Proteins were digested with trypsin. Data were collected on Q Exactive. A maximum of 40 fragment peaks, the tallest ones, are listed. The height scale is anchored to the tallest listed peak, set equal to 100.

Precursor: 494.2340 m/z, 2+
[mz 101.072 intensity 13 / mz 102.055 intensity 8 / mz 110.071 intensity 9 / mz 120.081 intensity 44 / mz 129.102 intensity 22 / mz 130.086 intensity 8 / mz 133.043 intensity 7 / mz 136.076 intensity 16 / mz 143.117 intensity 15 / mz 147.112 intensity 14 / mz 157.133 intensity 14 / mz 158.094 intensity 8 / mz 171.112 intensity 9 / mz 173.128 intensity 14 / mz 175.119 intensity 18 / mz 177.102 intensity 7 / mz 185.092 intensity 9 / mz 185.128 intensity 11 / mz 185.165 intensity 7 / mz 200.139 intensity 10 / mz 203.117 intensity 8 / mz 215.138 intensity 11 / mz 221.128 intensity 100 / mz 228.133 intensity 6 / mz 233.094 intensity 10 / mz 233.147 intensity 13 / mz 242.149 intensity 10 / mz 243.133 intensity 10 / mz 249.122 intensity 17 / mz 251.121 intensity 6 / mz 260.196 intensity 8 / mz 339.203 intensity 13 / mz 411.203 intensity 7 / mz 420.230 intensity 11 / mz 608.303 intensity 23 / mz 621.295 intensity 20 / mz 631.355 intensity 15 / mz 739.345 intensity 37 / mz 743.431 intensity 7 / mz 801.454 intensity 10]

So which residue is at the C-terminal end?
K = lysine.

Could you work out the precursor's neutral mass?
986.453 Da, the result of (m/z minus 1.00728) times 2.

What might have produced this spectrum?
TFMSTC[Carbamidomethyl]LK
Assignment confidence: confident, 99%

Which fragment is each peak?
120.081	imm F
129.102	y1-H2O
130.086	y1-NH3
133.043	imm C(cam)
147.112	y1
221.128	a2
249.122	b2
260.196	y2
420.230	y3
608.303	y5
739.345	y6

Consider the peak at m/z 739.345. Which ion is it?
Peak at m/z 739.345, assigned y6: the last 6 residues (MSTCLK), charge 1+.